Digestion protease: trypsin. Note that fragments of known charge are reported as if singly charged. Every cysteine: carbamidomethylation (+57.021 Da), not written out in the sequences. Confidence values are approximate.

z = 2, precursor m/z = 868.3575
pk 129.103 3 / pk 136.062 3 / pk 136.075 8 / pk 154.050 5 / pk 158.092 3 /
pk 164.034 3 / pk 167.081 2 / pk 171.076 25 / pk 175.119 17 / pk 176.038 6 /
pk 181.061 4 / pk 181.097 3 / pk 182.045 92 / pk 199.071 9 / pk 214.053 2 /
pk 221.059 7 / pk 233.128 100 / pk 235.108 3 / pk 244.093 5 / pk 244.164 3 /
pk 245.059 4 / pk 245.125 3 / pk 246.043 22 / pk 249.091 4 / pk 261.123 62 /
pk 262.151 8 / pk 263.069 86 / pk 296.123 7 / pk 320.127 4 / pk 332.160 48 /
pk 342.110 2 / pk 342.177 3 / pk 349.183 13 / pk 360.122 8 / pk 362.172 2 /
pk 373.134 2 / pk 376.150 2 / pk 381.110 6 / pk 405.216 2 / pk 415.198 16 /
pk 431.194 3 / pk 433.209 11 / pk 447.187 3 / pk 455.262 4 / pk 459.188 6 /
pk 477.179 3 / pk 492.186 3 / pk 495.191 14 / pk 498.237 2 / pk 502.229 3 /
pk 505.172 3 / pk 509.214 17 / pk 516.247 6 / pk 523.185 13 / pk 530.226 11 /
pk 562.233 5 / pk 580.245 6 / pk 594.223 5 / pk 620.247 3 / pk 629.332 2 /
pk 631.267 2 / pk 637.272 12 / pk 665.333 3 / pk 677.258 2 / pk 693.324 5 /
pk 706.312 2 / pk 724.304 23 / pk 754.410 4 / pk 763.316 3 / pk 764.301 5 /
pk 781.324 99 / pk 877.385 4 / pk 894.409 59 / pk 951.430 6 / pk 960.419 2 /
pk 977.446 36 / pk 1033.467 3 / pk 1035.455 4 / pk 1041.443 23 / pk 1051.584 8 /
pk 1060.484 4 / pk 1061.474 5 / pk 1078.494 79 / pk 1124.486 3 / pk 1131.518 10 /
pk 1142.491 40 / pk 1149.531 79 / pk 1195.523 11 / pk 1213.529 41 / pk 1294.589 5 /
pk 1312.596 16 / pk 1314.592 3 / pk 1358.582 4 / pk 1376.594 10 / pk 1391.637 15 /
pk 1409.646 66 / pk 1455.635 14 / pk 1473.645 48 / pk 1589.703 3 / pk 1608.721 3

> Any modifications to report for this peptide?
Yes, record oxidation on M2 and oxidation on M7.

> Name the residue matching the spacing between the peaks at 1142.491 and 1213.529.
Delta = 71.038; match: alanine (A) (residue mass 71.037).

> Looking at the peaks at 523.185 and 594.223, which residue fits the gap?
A difference of 71.038 is observed; it matches alanine (A), residue mass 71.037.

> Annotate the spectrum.
y1 +R 175.119
y2 +S 262.151
y3 +S 349.183
y4 +C 509.214
y5 +Q 637.272
y6 +S 724.304
y7 +G 781.324
y8 +L 894.409
y9 +M(+15.99) 1041.443
y10 +T 1142.491
y11 +A 1213.529
y12 +Y 1376.594
y13 +P 1473.645
b2 +DM(+15.99) 263.069
b3 +P 360.122
b4 +Y 523.185
b5 +A 594.223
y1-NH3 158.092
y2-NH3 245.125
y3-NH3 332.160
y4-NH3 492.186
y5-NH3 620.247
y7-H2O 763.316
y7-NH3 764.301
y8-NH3 877.385
y9-CH4SO 977.446
y10-CH4SO 1078.494
y10-H2O 1124.486
y11-CH4SO 1149.531
y11-H2O 1195.523
y12-CH4SO 1312.596
y12-H2O 1358.582
y13-CH4SO 1409.646
y13-H2O 1455.635
b2-CH4SO 199.071
b2-H2O 245.059
b3-CH4SO 296.123
b3-H2O 342.110
b4-CH4SO 459.188
b4-H2O 505.172
b5-CH4SO 530.226
b6-CH4SO 631.267
b6-H2O 677.258
a4 495.191
internal PY-CO 233.128
internal YA 235.108
internal TM(+15.99) 249.091
internal PY 261.123
internal ATM(+15.99) 320.127
internal TM(+15.99)L 362.172
internal PYAT 433.209
internal PYATM(+15.99) 580.245
internal PYATM(+15.99)L 693.324
immonium Y 136.075

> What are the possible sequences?
* DM(+15.99)PYATM(+15.99)LGSQCSSR | 99%

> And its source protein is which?
Gephyrin (LOC118274458, A0A9R0DCC4, Spodoptera frugiperda), residues 560 to 574 (not unique: other genes encoding it, 1).

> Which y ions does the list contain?
y1, y2, y3, y4, y5, y6, y7, y8, y9, y10, y11, y12 and y13.

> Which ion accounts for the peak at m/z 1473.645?
m/z 1473.645 is identified as y13, representing the last 13 residues (PYATMLGSQCSSR), charge 1+.

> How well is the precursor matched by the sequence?
The expected m/z is 868.3578, making the error -0.4 ppm.